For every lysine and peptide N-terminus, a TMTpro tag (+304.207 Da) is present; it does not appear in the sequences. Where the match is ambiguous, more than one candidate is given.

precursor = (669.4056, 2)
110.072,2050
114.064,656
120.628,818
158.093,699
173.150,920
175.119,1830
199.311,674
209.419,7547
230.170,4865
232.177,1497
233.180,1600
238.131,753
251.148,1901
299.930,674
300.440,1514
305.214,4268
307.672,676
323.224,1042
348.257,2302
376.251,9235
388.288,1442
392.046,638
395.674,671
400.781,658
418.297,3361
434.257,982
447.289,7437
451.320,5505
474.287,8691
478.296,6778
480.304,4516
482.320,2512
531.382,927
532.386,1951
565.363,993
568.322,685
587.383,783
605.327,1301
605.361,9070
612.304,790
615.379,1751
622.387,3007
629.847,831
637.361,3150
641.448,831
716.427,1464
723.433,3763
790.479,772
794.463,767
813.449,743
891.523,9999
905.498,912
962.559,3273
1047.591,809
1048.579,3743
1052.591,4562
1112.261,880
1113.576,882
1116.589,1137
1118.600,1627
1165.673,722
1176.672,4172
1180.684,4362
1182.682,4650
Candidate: AAPATGNK
Confidence in the match: firm
Protein: 2-oxoglutarate dehydrogenase complex component E1 (OGDH, Q02218) | Protein's organism: Homo sapiens | Termini: one end was not made by the enzyme | Order taken from the database: none
Fragment matches: y1 451.320, y2 565.363, y3 622.387, y4 723.433, y5 794.463, y6 891.523, y7 962.559, b1 376.251, b2 447.289, b4 615.379, b5 716.427, y3-NH3 605.361, a1 348.257, a4 587.383, tag ion 305.214

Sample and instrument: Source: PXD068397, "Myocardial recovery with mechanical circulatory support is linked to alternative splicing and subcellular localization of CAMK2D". This sample is of Homo sapiens origin. For digestion, trypsin was used. The data come from Q Exactive HF-X. Where isotope peaks gave a fragment's charge, it was converted to its singly charged m/z.